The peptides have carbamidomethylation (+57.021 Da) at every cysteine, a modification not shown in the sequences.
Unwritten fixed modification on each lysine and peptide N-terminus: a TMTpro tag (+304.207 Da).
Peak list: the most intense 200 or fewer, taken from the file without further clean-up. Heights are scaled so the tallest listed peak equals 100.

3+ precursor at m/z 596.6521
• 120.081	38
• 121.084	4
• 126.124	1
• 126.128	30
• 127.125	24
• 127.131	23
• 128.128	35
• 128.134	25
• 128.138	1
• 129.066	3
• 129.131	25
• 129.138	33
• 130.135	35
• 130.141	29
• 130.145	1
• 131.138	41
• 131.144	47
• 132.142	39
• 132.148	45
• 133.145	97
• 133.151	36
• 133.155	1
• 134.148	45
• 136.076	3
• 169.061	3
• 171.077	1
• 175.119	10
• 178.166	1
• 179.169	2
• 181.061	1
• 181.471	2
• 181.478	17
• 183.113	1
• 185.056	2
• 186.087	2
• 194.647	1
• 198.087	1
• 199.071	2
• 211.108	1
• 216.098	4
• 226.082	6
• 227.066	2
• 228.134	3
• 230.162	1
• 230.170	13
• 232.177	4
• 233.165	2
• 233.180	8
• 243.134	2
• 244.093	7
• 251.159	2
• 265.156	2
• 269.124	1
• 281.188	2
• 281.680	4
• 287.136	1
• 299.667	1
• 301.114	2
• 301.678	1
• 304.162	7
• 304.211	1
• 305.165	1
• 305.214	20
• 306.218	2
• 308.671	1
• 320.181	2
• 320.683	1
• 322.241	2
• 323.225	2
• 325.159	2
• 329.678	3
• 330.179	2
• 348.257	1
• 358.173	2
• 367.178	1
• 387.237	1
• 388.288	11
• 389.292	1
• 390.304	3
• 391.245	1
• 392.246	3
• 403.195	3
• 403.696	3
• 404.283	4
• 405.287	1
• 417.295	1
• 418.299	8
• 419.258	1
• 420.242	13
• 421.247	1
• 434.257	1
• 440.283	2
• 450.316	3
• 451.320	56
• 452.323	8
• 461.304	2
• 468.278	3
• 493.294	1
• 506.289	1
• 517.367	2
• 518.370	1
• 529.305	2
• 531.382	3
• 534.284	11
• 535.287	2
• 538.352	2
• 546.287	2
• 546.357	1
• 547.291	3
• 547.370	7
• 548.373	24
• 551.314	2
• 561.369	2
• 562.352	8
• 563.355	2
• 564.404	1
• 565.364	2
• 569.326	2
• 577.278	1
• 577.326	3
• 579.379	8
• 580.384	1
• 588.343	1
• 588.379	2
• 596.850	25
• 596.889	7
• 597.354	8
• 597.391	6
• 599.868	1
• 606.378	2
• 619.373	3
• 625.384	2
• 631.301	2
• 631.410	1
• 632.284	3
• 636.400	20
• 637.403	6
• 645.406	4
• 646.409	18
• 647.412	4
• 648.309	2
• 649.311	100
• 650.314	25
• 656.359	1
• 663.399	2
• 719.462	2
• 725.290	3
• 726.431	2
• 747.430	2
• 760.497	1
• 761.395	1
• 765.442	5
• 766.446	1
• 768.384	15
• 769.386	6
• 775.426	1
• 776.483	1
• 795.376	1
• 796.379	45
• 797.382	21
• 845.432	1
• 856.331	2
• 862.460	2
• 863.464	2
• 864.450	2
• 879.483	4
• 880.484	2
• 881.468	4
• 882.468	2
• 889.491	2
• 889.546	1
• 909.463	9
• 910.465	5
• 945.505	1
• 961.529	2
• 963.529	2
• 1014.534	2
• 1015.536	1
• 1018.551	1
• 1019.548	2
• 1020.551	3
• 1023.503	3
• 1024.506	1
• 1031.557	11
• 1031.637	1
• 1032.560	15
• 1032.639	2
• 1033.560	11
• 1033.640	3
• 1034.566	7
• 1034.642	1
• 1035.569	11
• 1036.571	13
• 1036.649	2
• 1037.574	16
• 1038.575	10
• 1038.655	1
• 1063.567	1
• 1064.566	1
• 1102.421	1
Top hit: DNDFLNEGQK (more likely than not, 65%); or DNDFINEGQK (less likely, 35%)
The I/L forms fit the peaks equally well.
Peak labels, taking the likeliest candidate: y(1) 451.320, y(2) 579.379, y(3) 636.400, y(4) 765.442, y(5) 879.483, b(1) 420.242, b(2) 534.284, b(3) 649.311, b(4) 796.379, b(5) 909.463, b(6) 1023.503, y(2)-H2O 561.369, y(2)-NH3 562.352, y(2)-NH3^2+ 281.680, y(3)-NH3 619.373, y(4)-H2O 747.430, y(5)-NH3 862.460, b(3)-H2O 631.301, b(3)-NH3 632.284, a(1) 392.246, a(2) 506.289, a(4) 768.384, a(5) 881.468, internal GQ 186.087, internal NE-CO 216.098, internal NE-H2O 226.082, internal LN 228.134, internal NE 244.093, internal NEG 301.114, F immonium 120.081, tag ion 305.214, reporter 126.124, reporter 126.128, reporter 127.125, reporter 127.131, reporter 128.128, reporter 128.134, reporter 128.138, reporter 129.131, reporter 129.138, reporter 130.135, reporter 130.141, reporter 130.145, reporter 131.138, reporter 131.144, reporter 132.142, reporter 132.148, reporter 133.145, reporter 133.151, reporter 133.155, reporter 134.148, F immonium isotope 121.084, tag ion isotope 306.218, b(1) isotope 421.247, y(1) isotope 452.323, b(2) isotope 535.287, y(2)-NH3 isotope 563.355, y(2) isotope 580.384, y(3) isotope 637.403, b(3) isotope 650.314, y(4) isotope 766.446, a(4) isotope 769.386, b(4) isotope 797.382, y(5)-NH3 isotope 863.464, y(5) isotope 880.484, a(5) isotope 882.468, b(5) isotope 910.465, b(6) isotope 1024.506

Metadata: Species in the dataset: Homo sapiens and Mus musculus. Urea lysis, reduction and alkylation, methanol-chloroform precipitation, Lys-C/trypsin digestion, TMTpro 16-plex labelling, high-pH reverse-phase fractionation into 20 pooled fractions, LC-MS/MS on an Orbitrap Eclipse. Sample details: run type: fraction series; material: hippocampus; tmt channels: wild type and Crbn knockout mice (4 each); fraction: 14. enzyme=trypsin. Instrument: Orbitrap Eclipse, HCD.